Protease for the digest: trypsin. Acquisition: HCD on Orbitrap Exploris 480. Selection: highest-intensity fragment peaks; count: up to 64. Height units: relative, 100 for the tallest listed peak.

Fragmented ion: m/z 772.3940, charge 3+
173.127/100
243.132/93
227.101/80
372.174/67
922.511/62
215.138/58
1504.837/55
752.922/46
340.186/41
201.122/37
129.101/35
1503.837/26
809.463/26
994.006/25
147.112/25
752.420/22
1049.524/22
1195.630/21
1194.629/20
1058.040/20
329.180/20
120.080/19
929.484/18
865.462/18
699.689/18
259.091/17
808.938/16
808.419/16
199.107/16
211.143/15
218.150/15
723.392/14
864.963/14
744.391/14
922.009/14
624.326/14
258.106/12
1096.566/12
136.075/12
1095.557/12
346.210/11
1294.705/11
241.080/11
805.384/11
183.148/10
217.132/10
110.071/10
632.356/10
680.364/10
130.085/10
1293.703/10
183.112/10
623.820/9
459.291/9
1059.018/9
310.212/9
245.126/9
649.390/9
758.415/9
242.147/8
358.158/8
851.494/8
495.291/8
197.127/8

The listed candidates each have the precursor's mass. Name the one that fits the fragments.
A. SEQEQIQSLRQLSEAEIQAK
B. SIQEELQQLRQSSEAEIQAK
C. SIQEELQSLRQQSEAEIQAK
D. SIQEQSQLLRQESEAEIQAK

B - SIQEELQQLRQSSEAEIQAK. Matching the b and y ions to the spectrum gives 5 for A, 15 for B, 13 for C and 11 for D.

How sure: confident, 99%
Identified fragments:
y1-H2O	129.101
y1-NH3	130.085
y1	147.112
a2	173.127
b2-H2O	183.112
b2	201.122
y2	218.150
b3	329.180
y3	346.210
EEL internal	372.174
y4	459.291
y11++	623.820
y11++ isotope	624.326
y12++	680.364
y13++	744.391
y14++	808.419
y15++	864.963
y15++ isotope	865.462
y16++	929.484
y17++	994.006
b18++	1049.524
y18++	1058.040